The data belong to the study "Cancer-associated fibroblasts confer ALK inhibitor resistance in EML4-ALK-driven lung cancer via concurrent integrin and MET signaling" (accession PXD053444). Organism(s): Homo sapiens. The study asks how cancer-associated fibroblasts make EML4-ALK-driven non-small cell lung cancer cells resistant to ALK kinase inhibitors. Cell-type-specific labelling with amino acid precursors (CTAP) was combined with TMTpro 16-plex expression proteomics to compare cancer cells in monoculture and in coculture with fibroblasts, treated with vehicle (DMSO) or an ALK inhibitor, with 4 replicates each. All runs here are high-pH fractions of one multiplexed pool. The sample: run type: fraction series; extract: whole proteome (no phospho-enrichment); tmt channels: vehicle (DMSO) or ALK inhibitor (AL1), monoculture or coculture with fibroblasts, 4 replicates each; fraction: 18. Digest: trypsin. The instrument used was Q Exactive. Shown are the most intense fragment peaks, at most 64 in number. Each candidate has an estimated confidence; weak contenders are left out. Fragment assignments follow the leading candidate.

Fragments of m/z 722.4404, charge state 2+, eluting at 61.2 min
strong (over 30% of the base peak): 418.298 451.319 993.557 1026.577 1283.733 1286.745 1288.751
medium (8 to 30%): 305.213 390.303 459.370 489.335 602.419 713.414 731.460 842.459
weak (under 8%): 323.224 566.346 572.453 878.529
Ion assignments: 451.319 [y1 +K[+304.2071]], 566.346 [y2 +D], 713.414 [y3 +F], 842.459 [y4 +E], 1026.577 [y6 +AL], 418.298 [b1 +[+304.2071]-I], 489.335 [b2 +A], 602.419 [b3 +L], 731.460 [b4 +E], 878.529 [b5 +F], 993.557 [b6 +D], 390.303 [a1], 305.213 [intact tag]
Proposed sequence: [+304.2071]-IALEFDK[+304.2071] [99%]
PTMs: a TMTpro tag on the N-terminus and a TMTpro tag on K7; Share of listed intensity explained: 53%; Cleavages seen: 6 of 6; Source protein: Serine beta-lactamase-like protein LACTB, mitochondrial (LACTB, P83111); Residues: 537-543; Organism: Homo sapiens